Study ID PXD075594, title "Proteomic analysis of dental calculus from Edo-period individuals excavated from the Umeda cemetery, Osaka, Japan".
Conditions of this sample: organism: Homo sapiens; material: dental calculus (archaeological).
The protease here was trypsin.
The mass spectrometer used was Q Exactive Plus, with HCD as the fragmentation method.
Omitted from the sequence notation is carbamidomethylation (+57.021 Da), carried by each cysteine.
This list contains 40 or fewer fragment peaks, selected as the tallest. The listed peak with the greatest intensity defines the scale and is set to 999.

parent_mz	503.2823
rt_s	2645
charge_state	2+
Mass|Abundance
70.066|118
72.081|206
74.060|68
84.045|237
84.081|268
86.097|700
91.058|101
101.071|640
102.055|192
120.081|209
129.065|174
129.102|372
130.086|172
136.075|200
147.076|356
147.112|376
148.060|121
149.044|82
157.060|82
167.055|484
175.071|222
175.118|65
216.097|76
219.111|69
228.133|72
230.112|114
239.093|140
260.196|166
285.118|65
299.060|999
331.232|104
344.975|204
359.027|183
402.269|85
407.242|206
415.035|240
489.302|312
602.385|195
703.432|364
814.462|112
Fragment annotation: {"74.060": "immonium T", "84.045": "immonium Q-NH3", "84.081": "immonium K-NH3", "86.097": "immonium L/I", "101.071": "immonium Q", "129.102": "y1-H2O", "130.086": "y1-NH3", "147.076": "a2", "147.112": "y1", "157.060": "b2-H2O", "175.071": "b2", "230.112": "SAA internal", "260.196": "y2", "285.118": "b3-H2O", "331.232": "y3", "402.269": "y4", "407.242": "y8-H2O 2+", "489.302": "y5", "602.385": "y6", "703.432": "y7", "814.462": "y8-NH3"}
Candidate sequences:
#1 SSQTLSAALK (prob. 99%)
Modifications: none
Molecular formula: C42H76N12O16
Calculated mass: 1004.5502 Da
Error: -0.2 ppm
Matched intensity: 57%
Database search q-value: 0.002
Precursor neutral mass: 1004.550 Da
Residues whose order the peaks leave open: none